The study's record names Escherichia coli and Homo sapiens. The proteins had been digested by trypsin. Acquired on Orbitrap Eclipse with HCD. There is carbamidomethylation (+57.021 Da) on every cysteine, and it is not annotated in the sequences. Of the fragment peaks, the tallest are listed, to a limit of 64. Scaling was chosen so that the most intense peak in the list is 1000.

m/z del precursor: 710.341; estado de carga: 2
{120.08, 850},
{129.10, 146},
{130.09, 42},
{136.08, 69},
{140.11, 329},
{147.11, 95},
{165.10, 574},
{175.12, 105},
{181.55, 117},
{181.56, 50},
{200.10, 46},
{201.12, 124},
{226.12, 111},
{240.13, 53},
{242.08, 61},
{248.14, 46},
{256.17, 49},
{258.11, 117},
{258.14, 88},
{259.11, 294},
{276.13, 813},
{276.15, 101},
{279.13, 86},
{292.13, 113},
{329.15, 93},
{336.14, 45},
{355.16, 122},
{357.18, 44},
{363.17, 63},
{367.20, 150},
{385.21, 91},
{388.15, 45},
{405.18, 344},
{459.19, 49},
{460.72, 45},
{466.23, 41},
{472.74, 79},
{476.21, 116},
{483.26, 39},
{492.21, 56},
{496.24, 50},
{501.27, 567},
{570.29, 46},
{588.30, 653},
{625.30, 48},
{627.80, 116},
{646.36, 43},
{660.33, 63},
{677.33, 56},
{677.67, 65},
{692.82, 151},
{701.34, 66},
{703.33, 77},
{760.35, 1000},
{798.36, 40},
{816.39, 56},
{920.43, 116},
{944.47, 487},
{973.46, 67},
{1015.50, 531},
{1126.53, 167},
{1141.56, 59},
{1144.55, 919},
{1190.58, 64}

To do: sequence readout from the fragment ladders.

Precursor at m/z 710.341 and 2+, hence neutral mass 1418.667 Da.

y series, read from the C-terminus, beginning at water plus a proton (19.018):
y1 147.11: +128.09 = K
y2 276.15: +129.04 = E
y4 501.27: +225.12 = possibly P + Q
y5 588.30: +87.03 = S
y6 703.33: +115.03 = D
y7 760.35: +57.02 = G
y 944.47: +184.12 = possibly A + L/I
y 1015.50: +71.03 = A
Intact peptide (MH+) less the final y ion: 404.17 = a gap that this step does not resolve

b series (read from the N-terminus; start 1.007, a proton):
b2 276.13: +275.12 = possibly F + Q, or K + M(+15.99)
b3 405.18: +129.05 = E
b4 476.21: +71.03 = A
b 660.33: +184.12 = possibly A + L/I

Putting the steps together: <275.12>EA<184.12>GDS<225.12>EK. This is not a full sequence.

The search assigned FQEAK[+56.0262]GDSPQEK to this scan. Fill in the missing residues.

The gap of 275.12 is FQ, calculated 275.127.
The gap of 184.12 is K[+56.0262], calculated 184.121.
The gap of 225.12 is PQ, calculated 225.111.
Whole peptide: calculated 1418.668 Da, measured 1418.667.

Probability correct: 90%
Ions assigned: [(120.08, "F immonium"), (129.10, "y1-H2O"), (130.09, "y1-NH3"), (147.11, "y1"), (226.12, "int(PQ)"), (248.14, "a2"), (256.17, "int(AK[+56.0262])"), (258.11, "int(QE)"), (258.14, "y2-H2O"), (259.11, "b2-NH3"), (276.13, "b2"), (276.15, "y2"), (329.15, "int(QEA)"), (355.16, "int(PQE)"), (357.18, "int(K[+56.0262]GD)"), (367.20, "int(EAK[+56.0262]-H2O)"), (385.21, "int(EAK[+56.0262])"), (388.15, "b3-NH3"), (405.18, "b3"), (459.19, "b4-NH3"), (472.74, "y8++"), (476.21, "b4"), (483.26, "y4-H2O"), (501.27, "y4"), (570.29, "y5-H2O"), (588.30, "y5"), (627.80, "y11-H2O++"), (660.33, "b5"), (703.33, "y6"), (760.35, "y7"), (944.47, "y8"), (1015.50, "y9")]